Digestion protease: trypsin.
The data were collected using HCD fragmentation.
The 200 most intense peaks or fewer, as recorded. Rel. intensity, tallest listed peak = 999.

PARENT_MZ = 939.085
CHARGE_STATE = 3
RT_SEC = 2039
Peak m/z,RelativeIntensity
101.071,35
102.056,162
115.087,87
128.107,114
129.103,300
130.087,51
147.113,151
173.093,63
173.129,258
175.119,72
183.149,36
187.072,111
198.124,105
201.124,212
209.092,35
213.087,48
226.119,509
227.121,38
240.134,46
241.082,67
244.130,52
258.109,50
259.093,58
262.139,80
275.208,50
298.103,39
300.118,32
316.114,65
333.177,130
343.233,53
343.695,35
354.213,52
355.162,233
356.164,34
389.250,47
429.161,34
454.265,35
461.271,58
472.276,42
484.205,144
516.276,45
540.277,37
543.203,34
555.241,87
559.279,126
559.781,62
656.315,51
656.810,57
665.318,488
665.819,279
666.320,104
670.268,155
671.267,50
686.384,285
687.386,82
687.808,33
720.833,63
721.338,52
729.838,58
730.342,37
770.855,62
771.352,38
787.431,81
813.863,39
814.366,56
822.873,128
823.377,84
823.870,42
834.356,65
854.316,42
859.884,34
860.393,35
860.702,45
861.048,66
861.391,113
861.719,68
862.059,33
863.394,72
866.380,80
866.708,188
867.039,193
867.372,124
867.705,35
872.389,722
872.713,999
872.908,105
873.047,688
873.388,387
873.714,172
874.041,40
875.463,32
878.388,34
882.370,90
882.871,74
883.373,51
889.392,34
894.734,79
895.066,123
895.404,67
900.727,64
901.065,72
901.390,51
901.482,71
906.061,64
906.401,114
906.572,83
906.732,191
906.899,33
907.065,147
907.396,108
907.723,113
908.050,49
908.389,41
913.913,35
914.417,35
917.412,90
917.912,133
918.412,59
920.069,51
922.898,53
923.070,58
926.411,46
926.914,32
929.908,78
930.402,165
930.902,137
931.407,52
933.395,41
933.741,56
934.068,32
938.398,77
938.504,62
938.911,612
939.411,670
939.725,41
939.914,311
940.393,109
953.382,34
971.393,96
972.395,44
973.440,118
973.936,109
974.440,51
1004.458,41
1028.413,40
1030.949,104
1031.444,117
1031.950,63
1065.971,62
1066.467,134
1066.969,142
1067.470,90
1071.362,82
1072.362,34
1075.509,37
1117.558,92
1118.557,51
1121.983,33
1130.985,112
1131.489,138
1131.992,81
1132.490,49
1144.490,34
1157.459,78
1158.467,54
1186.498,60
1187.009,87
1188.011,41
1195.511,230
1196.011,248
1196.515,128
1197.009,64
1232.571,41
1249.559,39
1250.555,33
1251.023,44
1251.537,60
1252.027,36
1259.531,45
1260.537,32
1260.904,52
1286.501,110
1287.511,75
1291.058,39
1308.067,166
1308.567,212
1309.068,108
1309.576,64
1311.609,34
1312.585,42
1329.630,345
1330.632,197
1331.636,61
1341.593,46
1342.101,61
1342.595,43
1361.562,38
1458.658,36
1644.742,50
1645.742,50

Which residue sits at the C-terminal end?
Lysine [K].

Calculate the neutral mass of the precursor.
It comes to 2814.233 Da, via (m/z − 1.00728) × 3.

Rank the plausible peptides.
VTPQEEADSDVGEEPDSENTPQKADK, 0.99

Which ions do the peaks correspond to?
101.071 imm Q
102.056 imm E
129.103 y1-H2O
130.087 y1-NH3
147.113 y1
173.129 a2
187.072 int(AD)
198.124 int(PQ-CO)
201.124 b2
213.087 int(PD)
226.119 int(PQ)
227.121 int(PQ) 13C
241.082 int(EE-H2O)
244.130 y2-H2O
258.109 int(QE)
259.093 int(EE)
262.139 y2
298.103 int(EAD-H2O)
300.118 int(PDS)
316.114 int(EAD)
333.177 y3
343.695 y6++
354.213 int(PQK)
355.162 int(PQE)
356.164 int(PQE) 13C
429.161 int(EPDS)
461.271 y4
484.205 int(PQEE)
540.277 int(PQKAD)
543.203 int(PDSEN)
555.241 int(PQEEA)
559.279 y10++
559.781 y10++ 13C
656.315 y12-H2O++
656.810 y12-NH3++
665.318 y12++
665.819 y12++ 13C
666.320 y12++ 13C2
670.268 int(PQEEAD)
671.267 int(PQEEAD) 13C
686.384 y6
687.386 y6 13C
720.833 y13-H2O++
721.338 y13-H2O++ 13C
729.838 y13++
730.342 y13++ 13C
787.431 y7
813.863 y15-H2O++
814.366 y15-NH3++
822.873 y15++
823.377 y15++ 13C
863.394 y16-H2O++
901.482 y8
906.061 y25+++
906.401 y25+++ 13C
906.732 y25+++ 13C2
907.065 y25+++ 13C3
973.440 y18++
973.936 y18++ 13C
974.440 y18++ 13C2
1030.949 y19++
1031.444 y19++ 13C
1031.950 y19++ 13C2
1066.467 y20++
1066.969 y20++ 13C
1067.470 y20++ 13C2
1117.558 y10
1118.557 y10 13C
1121.983 y21-H2O++
1130.985 y21++
1131.489 y21++ 13C
1131.992 y21++ 13C2
1132.490 y21++ 13C3
1186.498 y22-H2O++
1187.009 y22-H2O++ 13C
1195.511 y22++
1196.011 y22++ 13C
1196.515 y22++ 13C2
1197.009 y22++ 13C3
1232.571 y11
1251.023 y23-NH3++
1259.531 y23++
1308.067 y24++
1308.567 y24++ 13C
1309.068 y24++ 13C2
1309.576 y24++ 13C3
1311.609 y12-H2O
1329.630 y12
1330.632 y12 13C
1331.636 y12 13C2
1458.658 y13
1644.742 y15
1645.742 y15 13C